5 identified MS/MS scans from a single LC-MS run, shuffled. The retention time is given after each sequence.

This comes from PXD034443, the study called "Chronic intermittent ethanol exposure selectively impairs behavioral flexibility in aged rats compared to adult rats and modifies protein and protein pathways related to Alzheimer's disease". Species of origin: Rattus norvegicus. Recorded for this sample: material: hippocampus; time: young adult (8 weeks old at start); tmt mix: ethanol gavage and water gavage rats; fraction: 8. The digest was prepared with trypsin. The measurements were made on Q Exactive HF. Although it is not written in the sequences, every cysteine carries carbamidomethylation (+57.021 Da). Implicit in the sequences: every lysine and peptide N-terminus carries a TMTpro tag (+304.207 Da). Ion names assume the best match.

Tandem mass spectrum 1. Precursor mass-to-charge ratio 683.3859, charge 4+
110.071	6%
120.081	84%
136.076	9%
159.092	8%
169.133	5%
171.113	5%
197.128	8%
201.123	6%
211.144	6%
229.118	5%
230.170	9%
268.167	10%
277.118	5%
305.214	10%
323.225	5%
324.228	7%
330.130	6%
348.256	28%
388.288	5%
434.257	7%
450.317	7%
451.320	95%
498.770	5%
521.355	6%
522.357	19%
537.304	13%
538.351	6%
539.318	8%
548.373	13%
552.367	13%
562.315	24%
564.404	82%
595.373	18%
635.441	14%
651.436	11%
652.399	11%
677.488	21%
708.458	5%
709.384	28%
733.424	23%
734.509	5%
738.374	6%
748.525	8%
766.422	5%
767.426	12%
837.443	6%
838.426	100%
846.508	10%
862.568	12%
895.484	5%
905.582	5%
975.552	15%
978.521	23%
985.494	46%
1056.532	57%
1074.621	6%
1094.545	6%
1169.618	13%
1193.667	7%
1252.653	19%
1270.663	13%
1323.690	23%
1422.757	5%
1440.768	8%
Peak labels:
451.32  y1 +K
564.40  y2 +L
677.49  y3 +I
748.53  y4 +A
862.57  y5 +N
434.26  b1 +E
562.32  b2 +Q
709.38  b3 +F
838.43  b4 +E
985.49  b5 +F
1056.53  b6 +A
1169.62  b7 +L
1270.66  b8 +T
1440.77  b10 +AV
1252.65  b8-18
1323.69  b9-18
1422.76  b10-18
171.11  internal AV
201.12  internal EV-28
229.12  internal EV
277.12  internal FE
330.13  internal AEE
120.08  imm F
305.21  tag ion
Best candidate: EQFEFALTAVAEEVNAILK
Confidence: 99%
Competing matches: none found
Retention time: 108.7 min

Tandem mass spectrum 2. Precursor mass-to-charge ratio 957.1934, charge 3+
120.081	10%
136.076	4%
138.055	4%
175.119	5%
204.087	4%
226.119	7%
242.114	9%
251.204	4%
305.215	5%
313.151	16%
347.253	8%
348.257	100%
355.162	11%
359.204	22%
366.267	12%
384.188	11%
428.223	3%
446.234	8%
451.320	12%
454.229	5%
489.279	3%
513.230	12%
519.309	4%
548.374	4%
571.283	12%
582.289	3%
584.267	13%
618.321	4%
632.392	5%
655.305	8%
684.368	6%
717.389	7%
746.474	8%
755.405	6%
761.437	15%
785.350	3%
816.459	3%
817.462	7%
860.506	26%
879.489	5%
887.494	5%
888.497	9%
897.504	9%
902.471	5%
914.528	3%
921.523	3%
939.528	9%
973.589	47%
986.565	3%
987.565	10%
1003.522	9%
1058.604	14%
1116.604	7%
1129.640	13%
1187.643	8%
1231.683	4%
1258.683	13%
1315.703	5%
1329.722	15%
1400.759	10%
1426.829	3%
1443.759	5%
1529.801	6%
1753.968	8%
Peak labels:
175.12  y1 +R
359.20  y3 +PS
571.28  y5 +PD
684.37  y6 +L
755.41  y7 +A
902.47  y8 +F
1003.52  y9 +T
1116.60  y10 +L
1187.64  y11 +A
1315.70  y12 +Q
1443.76  y13 +Q
519.31  b2 +VD
632.39  b3 +I
761.44  b4 +E
860.51  b5 +V
973.59  b6 +L
1753.97  b13
355.16  internal PQE
454.23  internal PQEV
582.29  internal PQEVQ
120.08  imm F
305.22  tag ion
Best candidate: VDIEVLPQEVQQALTFALPDPSR
Confidence: 99%
Competing matches: none found
Retention time: 107.7 min

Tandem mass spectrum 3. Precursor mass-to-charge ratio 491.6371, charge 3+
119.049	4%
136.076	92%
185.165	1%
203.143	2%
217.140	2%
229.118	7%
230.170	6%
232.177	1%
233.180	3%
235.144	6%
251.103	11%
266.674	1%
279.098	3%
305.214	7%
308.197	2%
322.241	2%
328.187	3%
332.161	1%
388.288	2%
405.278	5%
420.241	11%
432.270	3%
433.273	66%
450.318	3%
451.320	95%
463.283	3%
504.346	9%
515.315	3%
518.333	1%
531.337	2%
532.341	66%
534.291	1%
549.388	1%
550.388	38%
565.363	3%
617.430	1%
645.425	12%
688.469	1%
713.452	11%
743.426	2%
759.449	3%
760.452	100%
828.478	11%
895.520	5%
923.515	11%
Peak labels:
451.32  y1 +K
550.39  y2 +V
713.45  y3 +Y
828.48  y4 +D
433.27  b1 +Q
532.34  b2 +V
645.43  b3 +L
760.45  b4 +D
923.52  b5 +Y
515.32  b2-17
743.43  b4-17
405.28  a1
504.35  a2
617.43  a3
895.52  a5
229.12  internal LD
251.10  internal DY-28
279.10  internal DY
328.19  internal VLD
136.08  imm Y
305.21  tag ion
Best candidate: QVLDYVK
Confidence: 99%
Competing matches: none found
Retention time: 75.4 min

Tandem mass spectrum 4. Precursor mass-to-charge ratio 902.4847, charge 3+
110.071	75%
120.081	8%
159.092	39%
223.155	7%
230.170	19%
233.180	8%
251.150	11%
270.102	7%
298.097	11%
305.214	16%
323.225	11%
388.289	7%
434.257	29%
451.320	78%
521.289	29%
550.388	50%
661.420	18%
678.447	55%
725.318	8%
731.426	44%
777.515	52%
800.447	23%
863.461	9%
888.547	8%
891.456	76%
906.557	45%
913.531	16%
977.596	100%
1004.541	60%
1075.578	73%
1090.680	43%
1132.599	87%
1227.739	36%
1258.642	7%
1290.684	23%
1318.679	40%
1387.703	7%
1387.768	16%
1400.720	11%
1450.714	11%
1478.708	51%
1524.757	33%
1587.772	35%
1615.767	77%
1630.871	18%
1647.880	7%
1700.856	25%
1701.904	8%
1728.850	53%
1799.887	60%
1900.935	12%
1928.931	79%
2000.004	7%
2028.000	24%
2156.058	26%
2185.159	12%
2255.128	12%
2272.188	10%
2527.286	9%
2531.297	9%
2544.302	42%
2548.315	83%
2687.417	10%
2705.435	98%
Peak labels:
451.32  y1 +K
550.39  y2 +V
678.45  y3 +Q
777.52  y4 +V
906.56  y5 +E
977.60  y6 +A
1090.68  y7 +L
1227.74  y8 +H
1387.77  y9 +C
1630.87  y11 +GW
1701.90  y12 +A
2185.16  y16
2272.19  y17 +S
434.26  b1 +E
521.29  b2 +S
731.43  b4 +PL
891.46  b5 +C
1004.54  b6 +I
1075.58  b7 +A
1132.60  b8 +G
1318.68  b9 +W
1478.71  b10 +C
1615.77  b11 +H
1728.85  b12 +L
1799.89  b13 +A
1928.93  b14 +E
2028.00  b15 +V
2156.06  b16 +Q
2255.13  b17 +V
661.42  y3-17
888.55  y5-18
863.46  a5
1290.68  a9
1450.71  a10
1587.77  a11
1700.86  a12
1900.94  a14
2000.00  a15
2705.44  p
223.16  internal HL-28
251.15  internal HL
270.10  internal CH-28
298.10  internal CH
110.07  imm H
159.09  imm W
305.21  tag ion
Best candidate: ESPLCIAGWCHLAEVQVK
Confidence: 99%
Competing matches: none found
Retention time: 93.7 min

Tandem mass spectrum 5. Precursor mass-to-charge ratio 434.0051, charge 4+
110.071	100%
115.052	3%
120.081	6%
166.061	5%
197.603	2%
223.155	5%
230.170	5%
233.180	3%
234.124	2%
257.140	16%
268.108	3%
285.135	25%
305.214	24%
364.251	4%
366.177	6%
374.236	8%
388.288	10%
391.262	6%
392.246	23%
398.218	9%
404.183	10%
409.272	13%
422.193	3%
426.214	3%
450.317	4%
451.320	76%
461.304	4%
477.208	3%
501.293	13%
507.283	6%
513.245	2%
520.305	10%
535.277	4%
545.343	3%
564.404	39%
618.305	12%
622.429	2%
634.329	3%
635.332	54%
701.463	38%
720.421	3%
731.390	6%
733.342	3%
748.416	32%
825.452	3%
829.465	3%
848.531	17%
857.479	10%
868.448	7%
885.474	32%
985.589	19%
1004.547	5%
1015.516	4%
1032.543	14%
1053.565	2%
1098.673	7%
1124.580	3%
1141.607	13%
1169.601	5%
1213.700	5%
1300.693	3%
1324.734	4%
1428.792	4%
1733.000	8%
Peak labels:
451.32  y1 +K
564.40  y2 +L
701.46  y3 +H
848.53  y4 +F
985.59  y5 +H
1098.67  y6 +L
1213.70  y7 +D
392.25  b1 +S
520.31  b2 +Q
635.33  b3 +D
748.42  b4 +L
885.47  b5 +H
1032.54  b6 +F
1169.60  b7 +H
1324.73  y8-17
618.31  b3-17
731.39  b4-17
868.45  b5-17
1015.52  b6-17
364.25  a1
720.42  a4
857.48  a5
1004.55  a6
1141.61  a7
1733.00  p
257.14  internal HF-28
285.14  internal HF
366.18  internal DLH
398.22  internal LHF
422.19  internal HFH
513.25  internal DLHF
535.28  internal LHFH
110.07  imm H
120.08  imm F
305.21  tag ion
Best candidate: SQDLHFHLK
Confidence: 99%
Competing matches: none found
Retention time: 54.6 min